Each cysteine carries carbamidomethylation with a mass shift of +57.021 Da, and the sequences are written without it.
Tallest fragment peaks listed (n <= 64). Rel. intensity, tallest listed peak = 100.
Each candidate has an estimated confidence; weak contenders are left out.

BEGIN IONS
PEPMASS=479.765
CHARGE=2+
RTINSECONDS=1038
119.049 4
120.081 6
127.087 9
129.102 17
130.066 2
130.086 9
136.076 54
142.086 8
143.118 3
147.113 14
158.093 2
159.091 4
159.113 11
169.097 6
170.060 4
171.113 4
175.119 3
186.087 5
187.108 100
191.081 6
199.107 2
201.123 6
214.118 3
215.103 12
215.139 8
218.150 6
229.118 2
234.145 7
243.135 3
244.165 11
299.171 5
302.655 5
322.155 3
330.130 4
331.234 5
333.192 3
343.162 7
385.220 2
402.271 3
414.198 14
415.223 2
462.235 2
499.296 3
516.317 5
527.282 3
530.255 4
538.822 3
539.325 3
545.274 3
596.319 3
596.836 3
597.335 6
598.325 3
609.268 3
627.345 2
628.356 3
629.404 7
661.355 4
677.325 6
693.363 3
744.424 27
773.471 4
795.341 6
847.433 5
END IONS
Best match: DVDLNALAK, probability 0.99
Modified residues: none; Elemental formula: C41H71N11O15; Monoisotopic mass: 957.5131 Da; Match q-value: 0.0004
Explained peaks: 147.11 y1+; 218.15 y2+; 331.23 y3+; 402.27 y4+; 516.32 y5+; 629.40 y6+; 744.42 y7+; 215.10 b2+; 330.13 b3+; 129.10 y1-H2O+; 130.09 y1-NH3+; 201.12 y2-NH3+; 187.11 a2+; 158.09 NA-CO internal; 186.09 NA internal; 229.12 DL internal; 299.17 LNA internal; 343.16 DLN internal; 414.20 DLNA internal

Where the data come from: Source organism: Brachypodium distachyon. Recorded for this sample: material: leaf; health: healthy; extract: co-immunoprecipitation eluate, in-gel trypsin digest. Cleaved with trypsin. Fragment spectra were generated by HCD and measured on Q Exactive HF.